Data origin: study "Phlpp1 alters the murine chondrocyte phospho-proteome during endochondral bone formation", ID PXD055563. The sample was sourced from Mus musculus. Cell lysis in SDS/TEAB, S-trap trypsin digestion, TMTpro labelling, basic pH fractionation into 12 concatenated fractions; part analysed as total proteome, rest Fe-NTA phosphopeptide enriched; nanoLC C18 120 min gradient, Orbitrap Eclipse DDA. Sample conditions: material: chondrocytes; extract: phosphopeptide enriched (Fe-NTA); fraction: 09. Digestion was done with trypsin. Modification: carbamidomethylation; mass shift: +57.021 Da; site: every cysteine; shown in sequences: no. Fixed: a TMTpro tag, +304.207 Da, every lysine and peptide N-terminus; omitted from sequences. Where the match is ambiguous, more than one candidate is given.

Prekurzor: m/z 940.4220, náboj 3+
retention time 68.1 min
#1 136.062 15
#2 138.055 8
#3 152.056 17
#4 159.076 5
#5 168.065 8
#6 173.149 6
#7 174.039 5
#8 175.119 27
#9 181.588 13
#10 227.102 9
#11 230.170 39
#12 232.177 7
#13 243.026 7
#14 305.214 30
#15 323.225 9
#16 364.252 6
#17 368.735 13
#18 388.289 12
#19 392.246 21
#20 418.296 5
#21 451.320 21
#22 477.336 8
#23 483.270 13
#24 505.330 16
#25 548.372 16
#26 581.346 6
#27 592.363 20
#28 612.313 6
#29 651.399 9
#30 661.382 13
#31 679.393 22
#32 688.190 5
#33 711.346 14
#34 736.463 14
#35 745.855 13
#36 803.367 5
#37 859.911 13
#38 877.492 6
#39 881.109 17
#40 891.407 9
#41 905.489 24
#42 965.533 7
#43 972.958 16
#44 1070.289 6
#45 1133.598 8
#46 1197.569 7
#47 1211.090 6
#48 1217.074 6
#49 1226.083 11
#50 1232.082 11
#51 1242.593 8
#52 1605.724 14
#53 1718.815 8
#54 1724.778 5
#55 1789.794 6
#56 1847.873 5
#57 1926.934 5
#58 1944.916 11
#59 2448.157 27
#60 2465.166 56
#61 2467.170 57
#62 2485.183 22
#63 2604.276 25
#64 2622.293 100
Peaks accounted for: y1 = 175.119; intact tag = 305.214; a1 = 364.252; y3²⁺ = 368.735; b1 = 392.246; a2 = 477.336; y5²⁺ = 483.270; b2 = 505.330; b3 = 592.363; y7²⁺ = 612.313; a4 = 651.399; b4-H2O = 661.382; b4 = 679.393; y9-H3PO4²⁺ = 711.346; y3 = 736.463; a6 = 877.492; b6 = 905.489; y5 = 965.533; b8 = 1133.598
Likeliest peptide: SLSSPELDS[+79.9663]ES[+79.9663]EENDKER
Confidence in the match: very high
Theoretical neutral mass: 2818.2444 Da; Bond coverage: 10 of 17; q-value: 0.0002; Source protein: Leucine-rich repeats and immunoglobulin-like domains protein 3 (Lrig3, Q6P1C6); Location: 1069-1086; Organism: Mus musculus; Measured neutral mass: 2818.244 Da